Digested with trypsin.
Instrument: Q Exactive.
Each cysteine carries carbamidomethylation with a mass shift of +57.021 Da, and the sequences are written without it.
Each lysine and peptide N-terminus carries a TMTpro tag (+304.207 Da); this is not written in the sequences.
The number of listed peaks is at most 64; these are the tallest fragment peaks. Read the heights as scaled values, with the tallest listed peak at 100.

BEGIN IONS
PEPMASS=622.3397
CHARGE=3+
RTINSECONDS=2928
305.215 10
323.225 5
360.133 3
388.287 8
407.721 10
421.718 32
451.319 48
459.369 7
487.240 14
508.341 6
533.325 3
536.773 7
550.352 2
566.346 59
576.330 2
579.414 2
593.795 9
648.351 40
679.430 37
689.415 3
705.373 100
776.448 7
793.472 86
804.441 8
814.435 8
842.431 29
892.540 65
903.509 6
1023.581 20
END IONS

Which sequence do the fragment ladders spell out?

Precursor (3+) at m/z 622.3397: neutral mass 1863.997 Da.

The y ions, taken from the C-terminus, build up from water plus a proton (19.018):
y1 451.319: +432.301 = K(+304.21)
y2 566.346: +115.027 = D
y3 679.430: +113.084 = L/I
y4 793.472: +114.042 = N
y5 892.540: +99.068 = V
y6 1023.581: +131.041 = M
Interval from the last y ion to the full peptide (MH+): 841.42 = an open gap

b series, read from the N-terminus, beginning at a proton (1.007):
b2 533.325: +532.318 = perhaps D + L/I, or E + V, or M + P, after taking off the terminal +304.21 (order unknown)
b3 648.351: +115.026 = D
b4 705.373: +57.022 = G
b5 842.431: +137.058 = H

So far the sequence reads {532.318}DGHMVNLDK, with masses in place of the unread parts. L is written for L/I.

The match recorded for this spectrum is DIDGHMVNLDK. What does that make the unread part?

532.318: (tmtpro)-DI, 532.318 by calculation
The whole peptide comes to 1864.001 Da, against 1863.997 measured.

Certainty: very strong, 99%
Fragment matches: intact tag 305.215; b5++ 421.718; y1 451.319; b6++ 487.240; b2 533.325; b7++ 536.773; y2 566.346; b8++ 593.795; b3 648.351; y3 679.430; b4 705.373; y4-NH3 776.448; y4 793.472; a5 814.435; b5 842.431; y5 892.540; y6 1023.581